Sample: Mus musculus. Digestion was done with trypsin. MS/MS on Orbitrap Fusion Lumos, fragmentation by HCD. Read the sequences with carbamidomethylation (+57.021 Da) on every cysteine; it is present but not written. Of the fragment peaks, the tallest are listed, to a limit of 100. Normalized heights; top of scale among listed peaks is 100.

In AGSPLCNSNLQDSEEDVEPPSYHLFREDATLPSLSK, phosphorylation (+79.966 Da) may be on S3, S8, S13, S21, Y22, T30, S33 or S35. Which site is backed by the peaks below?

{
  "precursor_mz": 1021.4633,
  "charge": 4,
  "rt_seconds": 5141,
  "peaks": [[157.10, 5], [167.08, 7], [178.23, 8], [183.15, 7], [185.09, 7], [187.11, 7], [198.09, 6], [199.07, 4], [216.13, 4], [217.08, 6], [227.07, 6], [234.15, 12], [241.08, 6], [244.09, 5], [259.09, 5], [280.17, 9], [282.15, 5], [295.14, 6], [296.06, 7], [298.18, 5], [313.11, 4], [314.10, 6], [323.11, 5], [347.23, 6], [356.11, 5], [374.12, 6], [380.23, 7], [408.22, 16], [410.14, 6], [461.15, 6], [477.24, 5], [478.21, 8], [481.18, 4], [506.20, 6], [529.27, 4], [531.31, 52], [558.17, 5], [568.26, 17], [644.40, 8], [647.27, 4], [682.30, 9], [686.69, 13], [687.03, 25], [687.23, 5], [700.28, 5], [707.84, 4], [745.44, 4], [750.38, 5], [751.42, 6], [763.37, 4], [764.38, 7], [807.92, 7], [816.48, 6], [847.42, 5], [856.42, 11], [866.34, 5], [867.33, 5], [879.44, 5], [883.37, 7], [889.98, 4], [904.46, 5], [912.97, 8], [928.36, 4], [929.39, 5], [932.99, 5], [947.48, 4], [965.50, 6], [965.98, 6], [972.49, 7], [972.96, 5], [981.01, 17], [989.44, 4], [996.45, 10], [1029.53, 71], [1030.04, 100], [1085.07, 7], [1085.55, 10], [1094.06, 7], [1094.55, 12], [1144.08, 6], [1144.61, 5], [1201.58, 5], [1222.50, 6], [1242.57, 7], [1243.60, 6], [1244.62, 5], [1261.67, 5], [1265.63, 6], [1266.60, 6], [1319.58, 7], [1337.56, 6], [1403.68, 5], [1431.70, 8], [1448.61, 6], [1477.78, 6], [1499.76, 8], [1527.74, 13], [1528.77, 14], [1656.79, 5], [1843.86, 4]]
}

The location is S3: AGS(+79.97)PLCNSNLQDSEEDVEPPSYHLFREDATLPSLSK. The assignment to S3 agrees with b3+ at 296.06 and b5+ at 506.20, while the assignment to S8 does not. Modification at S3 explains b3+ at 296.06, b5+ at 506.20 and b11+ at 1222.50; modification at S13 does not. Placement on S3 fits y18+++ at 686.69, y17++ at 981.01 and y18++ at 1029.53; placement on S21 does not.

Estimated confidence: 99%
Interpreted peaks: b3-H3PO4+ = 198.09 | y2-H2O+ = 216.13 | y2+ = 234.15 | internal LPS-H2O = 280.17 | b4-H3PO4+ = 295.14 | b3+ = 296.06 | internal LPS = 298.18 | y3+ = 347.23 | internal EED-H2O = 356.11 | internal EED = 374.12 | b5-H3PO4+ = 408.22 | internal DSEE = 461.15 | a5+ = 478.21 | b5+ = 506.20 | y5+ = 531.31 | b6-H3PO4+ = 568.26 | y6+ = 644.40 | b7-H3PO4+ = 682.30 | y18+++ = 686.69 | y18+++ M+1 = 687.03 | y7+ = 745.44 | y8+ = 816.48 | b9-H3PO4+ = 883.37 | y17-NH3++ = 972.49 | y17++ = 981.01 | b10-H3PO4+ = 996.45 | y18++ = 1029.53 | y18++ M+1 = 1030.04 | y19-H2O++ = 1085.07 | y19-NH3++ = 1085.55 | y19++ = 1094.06 | y19++ M+1 = 1094.55 | b11+ = 1222.50 | y22++ = 1265.63